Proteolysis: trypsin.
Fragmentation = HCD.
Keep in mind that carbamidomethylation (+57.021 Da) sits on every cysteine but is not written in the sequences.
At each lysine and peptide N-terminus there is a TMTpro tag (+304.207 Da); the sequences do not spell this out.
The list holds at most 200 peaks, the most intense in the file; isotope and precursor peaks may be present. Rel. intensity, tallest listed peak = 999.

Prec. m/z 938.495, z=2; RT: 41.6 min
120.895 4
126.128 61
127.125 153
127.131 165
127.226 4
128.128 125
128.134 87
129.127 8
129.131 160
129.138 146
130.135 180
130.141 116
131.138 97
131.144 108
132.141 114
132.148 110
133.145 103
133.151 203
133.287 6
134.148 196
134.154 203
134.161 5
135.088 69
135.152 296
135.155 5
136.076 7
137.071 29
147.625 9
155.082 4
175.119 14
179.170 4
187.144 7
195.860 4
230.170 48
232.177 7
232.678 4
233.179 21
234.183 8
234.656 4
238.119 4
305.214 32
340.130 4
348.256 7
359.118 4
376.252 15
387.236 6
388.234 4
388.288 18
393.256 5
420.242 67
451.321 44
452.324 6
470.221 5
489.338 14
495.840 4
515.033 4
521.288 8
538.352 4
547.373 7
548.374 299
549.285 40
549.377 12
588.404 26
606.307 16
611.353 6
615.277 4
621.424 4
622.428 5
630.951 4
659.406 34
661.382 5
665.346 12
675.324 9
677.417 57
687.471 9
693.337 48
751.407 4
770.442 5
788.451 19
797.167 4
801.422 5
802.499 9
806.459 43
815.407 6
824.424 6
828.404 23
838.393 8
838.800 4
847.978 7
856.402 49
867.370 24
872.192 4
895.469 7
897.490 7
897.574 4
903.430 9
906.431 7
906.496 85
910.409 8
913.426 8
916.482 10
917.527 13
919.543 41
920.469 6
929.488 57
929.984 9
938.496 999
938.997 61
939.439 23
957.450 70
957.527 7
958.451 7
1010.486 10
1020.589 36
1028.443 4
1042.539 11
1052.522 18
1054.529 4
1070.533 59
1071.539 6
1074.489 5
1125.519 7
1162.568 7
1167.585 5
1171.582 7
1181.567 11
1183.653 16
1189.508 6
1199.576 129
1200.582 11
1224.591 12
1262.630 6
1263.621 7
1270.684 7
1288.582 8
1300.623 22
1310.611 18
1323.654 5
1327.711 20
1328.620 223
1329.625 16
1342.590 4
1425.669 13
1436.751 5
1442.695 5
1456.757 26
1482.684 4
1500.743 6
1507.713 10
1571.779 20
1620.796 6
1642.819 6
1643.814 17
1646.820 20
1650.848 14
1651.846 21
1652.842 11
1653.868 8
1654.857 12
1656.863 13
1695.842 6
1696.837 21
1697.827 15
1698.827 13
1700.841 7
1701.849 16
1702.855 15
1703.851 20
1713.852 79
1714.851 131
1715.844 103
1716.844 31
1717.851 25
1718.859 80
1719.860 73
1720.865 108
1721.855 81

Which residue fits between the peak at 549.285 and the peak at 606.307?
Measured gap 57.022 versus residue mass 57.021: a match to glycine (G).

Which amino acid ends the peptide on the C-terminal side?
That is lysine (K).

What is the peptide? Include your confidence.
DEGSYTLEEPK (prob. 0.99)

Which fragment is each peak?
* 938.50 = prec++
* 548.37 = y2
* 135.15 = reporter
* 1328.62 = b9
* 133.15 = reporter
* 134.15 = reporter
* 134.15 = reporter
* 130.14 = reporter
* 127.13 = reporter
* 129.13 = reporter
* 127.13 = reporter
* 129.14 = reporter
* 1199.58 = b8
* 128.13 = reporter
* 130.14 = reporter
* 132.14 = reporter
* 132.15 = reporter
* 131.14 = reporter
* 133.15 = reporter
* 131.14 = reporter
* 128.13 = reporter
* 957.45 = b6
* 420.24 = b1
* 939.00 = prec++ M+1
* 126.13 = reporter
* 1070.53 = b7
* 929.49 = prec-H2O++
* 677.42 = y3
* 856.40 = b5
* 693.34 = b4
* 451.32 = y1
* 806.46 = y4
* 919.54 = y5
* 549.29 = b2
* 1020.59 = y6
* 659.41 = y3-H2O
* 305.21 = intact tag
* 1456.76 = y10
* 828.40 = a5
* 1300.62 = a9
* 1327.71 = y9
* 788.45 = y4-H2O
* 1310.61 = b9-H2O
* 1052.52 = b7-H2O
* 1329.63 = b9 M+1
* 606.31 = b3
* 1183.65 = y7
* 1425.67 = b10
* 665.35 = a4
* 549.38 = y2 M+1
* 1042.54 = a7
* 1181.57 = b8-H2O
* 1200.58 = b8 M+1
* 929.98 = prec-H2O++ M+1
* 675.32 = b4-H2O
* 129.13 = reporter
* 838.39 = b5-H2O
* 521.29 = a2
* 136.08 = Imm-Y
* 1270.68 = y8
* 1171.58 = a8
* 958.45 = b6 M+1
* 1071.54 = b7 M+1
* 452.32 = y1 M+1
* 135.16 = reporter
* 134.16 = reporter

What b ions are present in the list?
b1, b2, b3, b4, b5, b6, b7, b8, b9 and b10.

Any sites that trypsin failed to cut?
No missed cleavages.

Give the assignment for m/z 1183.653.
m/z 1183.653 corresponds to y7, i.e. the last 7 residues (YTLEEPK), charge 1+.

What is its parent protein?
Syndecan-3 (Sdc3, Q64519), residues 415 to 425.